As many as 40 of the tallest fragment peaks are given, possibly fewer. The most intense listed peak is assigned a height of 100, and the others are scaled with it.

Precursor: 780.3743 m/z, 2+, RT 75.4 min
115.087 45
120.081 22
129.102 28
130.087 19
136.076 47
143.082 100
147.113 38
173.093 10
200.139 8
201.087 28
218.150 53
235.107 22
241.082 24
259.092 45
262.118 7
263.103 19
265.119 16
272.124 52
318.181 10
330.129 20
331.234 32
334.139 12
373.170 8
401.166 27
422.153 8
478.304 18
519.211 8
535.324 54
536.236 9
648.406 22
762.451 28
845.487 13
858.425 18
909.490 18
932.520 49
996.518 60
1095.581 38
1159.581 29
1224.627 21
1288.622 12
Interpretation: AAEEYSM(ox)NLGFLAK, confident
Modified residues: oxidation on M7
Theoretical neutral mass: 1558.7337 Da
Error: +0.2 ppm
Matched intensity: 90%
Cleavages seen: 12 of 13
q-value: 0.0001
Source protein: Urease subunit beta (ureB, P69996)
Residues: 185-198
Organism: Helicobacter pylori
Neutral mass: 1558.734 Da
Annotation:
| m/z | ion |
|---|---|
| 143.082 | b2 |
| 996.518 | y9 |
| 535.324 | y5 |
| 218.150 | y2 |
| 272.124 | b3 |
| 932.520 | y9-CH4SO |
| 136.076 | imm(Y) |
| 259.092 | internal-EE |
| 115.087 | a2 |
| 147.113 | y1 |
| 1095.581 | y10-CH4SO |
| 331.234 | y3 |
| 1159.581 | y10 |
| 762.451 | y7 |
| 201.087 | internal-AE |
| 129.102 | y1-H2O |
| 401.166 | b4 |
| 241.082 | internal-EE-H2O |
| 648.406 | y6 |
| 120.081 | imm(F) |
| 1224.627 | y11-CH4SO |
| 330.129 | internal-AEE |
| 130.087 | y1-NH3 |
| 478.304 | y4 |
| 909.490 | y8 |
| 845.487 | y8-CH4SO |
| 1288.622 | y11 |
| 173.093 | internal-AE-CO |
| 318.181 | internal-LGF |
| 373.170 | a4 |
| 422.153 | internal-EEY |
| 200.139 | y2-H2O |

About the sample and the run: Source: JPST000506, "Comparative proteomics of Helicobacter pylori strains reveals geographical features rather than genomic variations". Experimental condition: organism: Helicobacter pylori. Enzyme: trypsin.